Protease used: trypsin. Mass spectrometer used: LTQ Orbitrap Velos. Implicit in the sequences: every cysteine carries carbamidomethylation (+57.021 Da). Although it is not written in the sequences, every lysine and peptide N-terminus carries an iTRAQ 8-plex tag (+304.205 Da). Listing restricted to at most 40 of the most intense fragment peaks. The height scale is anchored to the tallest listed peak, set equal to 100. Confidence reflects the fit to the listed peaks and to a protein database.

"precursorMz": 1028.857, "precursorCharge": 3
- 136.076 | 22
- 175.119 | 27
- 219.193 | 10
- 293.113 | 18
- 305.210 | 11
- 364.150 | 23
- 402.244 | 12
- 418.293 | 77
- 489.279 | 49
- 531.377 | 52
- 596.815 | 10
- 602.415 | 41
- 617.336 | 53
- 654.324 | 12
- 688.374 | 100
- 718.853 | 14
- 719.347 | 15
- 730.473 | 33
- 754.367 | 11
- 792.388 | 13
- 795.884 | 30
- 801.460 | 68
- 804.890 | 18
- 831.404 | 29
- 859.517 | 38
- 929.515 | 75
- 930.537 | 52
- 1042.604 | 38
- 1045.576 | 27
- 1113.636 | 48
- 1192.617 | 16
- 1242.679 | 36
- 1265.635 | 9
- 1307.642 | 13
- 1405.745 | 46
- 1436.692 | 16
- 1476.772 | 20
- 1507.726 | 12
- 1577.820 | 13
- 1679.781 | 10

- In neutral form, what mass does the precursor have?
  Mass (neutral) 3083.549 Da, computed as (m/z − 1.00728) × 3.

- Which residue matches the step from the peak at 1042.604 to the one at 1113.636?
  The step is 71.032; alanine (A) has residue mass 71.037 and matches it.

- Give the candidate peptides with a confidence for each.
  ILAQEADM(+15.99)DEATAYEALQLAQSQVR
How sure: very high, 99%
Other possibilities: none

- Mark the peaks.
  {"136.076": "immonium Y", "175.119": "y(1)", "293.113": "internal YE", "305.210": "cleaved tag", "364.150": "internal AYE", "402.244": "y(3)", "418.293": "b(1)", "489.279": "y(4)", "531.377": "b(2)", "602.415": "b(3)", "617.336": "y(5)", "688.374": "y(6)", "730.473": "b(4)", "801.460": "y(7)", "859.517": "b(5)", "929.515": "y(8)", "1042.604": "y(9)", "1045.576": "b(7)", "1113.636": "y(10)", "1192.617": "b(8)", "1242.679": "y(11)", "1307.642": "b(9)", "1405.745": "y(12)", "1436.692": "b(10)", "1476.772": "y(13)", "1507.726": "b(11)", "1577.820": "y(14)", "1679.781": "b(13)"}

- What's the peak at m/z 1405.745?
  That's y(12) at m/z 1405.745, in other words the last 12 residues (YEALQLAQSQVR), charge 1+.